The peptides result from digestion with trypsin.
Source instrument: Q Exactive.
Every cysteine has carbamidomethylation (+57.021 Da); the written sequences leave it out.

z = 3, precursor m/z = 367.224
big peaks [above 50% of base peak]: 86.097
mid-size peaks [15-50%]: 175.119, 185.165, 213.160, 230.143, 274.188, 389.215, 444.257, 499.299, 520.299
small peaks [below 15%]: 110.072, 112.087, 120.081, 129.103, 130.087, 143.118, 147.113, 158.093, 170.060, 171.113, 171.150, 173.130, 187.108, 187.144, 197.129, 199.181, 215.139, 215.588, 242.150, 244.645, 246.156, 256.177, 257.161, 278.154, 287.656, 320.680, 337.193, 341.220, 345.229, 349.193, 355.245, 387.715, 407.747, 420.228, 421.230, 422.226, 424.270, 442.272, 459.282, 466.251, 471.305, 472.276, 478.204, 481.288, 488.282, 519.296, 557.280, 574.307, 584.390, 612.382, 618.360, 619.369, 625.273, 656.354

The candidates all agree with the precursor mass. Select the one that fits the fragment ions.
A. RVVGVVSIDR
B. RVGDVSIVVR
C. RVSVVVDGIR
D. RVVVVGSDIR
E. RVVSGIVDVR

The peptide is RVVSGIVDVR (E). Series b and y, matched ions: 4 for A, 4 for B, 5 for C, 4 for D and 10 for E.

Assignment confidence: 0.99
Ions assigned: 86.097 is immonium L/I; 112.087 is immonium R-NH3; 143.118 is int(GI-CO); 158.093 is y1-NH3; 171.113 is int(GI); 175.119 is y1; 185.165 is int(IV-CO); 187.108 is int(VS); 213.160 is int(IV); 244.645 is y4(2+); 256.177 is b2; 257.161 is y2-NH3; 274.188 is y2; 355.245 is b3; 389.215 is y3; 424.270 is b4-H2O; 442.272 is b4; 471.305 is a5; 481.288 is b5-H2O; 488.282 is y4; 499.299 is b5; 584.390 is a6; 612.382 is b6